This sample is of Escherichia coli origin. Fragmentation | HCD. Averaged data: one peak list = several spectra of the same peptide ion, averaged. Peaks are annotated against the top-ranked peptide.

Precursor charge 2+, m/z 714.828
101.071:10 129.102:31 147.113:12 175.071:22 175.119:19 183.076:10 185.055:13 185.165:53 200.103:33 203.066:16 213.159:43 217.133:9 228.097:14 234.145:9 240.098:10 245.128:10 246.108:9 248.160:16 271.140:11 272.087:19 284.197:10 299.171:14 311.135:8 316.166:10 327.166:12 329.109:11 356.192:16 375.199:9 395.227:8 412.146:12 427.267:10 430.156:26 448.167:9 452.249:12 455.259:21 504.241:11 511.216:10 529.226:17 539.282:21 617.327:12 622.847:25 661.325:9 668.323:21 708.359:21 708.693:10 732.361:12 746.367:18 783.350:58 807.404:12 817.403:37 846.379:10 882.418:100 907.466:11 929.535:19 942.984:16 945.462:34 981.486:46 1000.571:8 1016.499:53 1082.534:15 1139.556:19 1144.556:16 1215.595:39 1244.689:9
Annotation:
ion	m/z
y1 +K	147.113
y2 +T	248.160
y3 +F	395.227
y4 +G	452.249
y5 +S	539.282
y6 +E	668.323
y7 +D	783.350
y8 +V	882.418
y9 +V	981.486
y10 +T	1082.534
y11 +G	1139.556
b2 +DS	203.066
b5 +SGT	448.167
y1-H2O	129.102
b2-H2O	185.055
b3-H2O	272.087
b4-H2O	329.109
b5-H2O	430.156
b6-H2O	529.226
a2	175.071
int(SGT-H2O)	228.097
int(SGT)	246.108
Peptide matches:
- DSSGTVVDESGFTK (confidence 0.99)
Explained intensity: 41%; Residues whose order the peaks leave open: D1-S2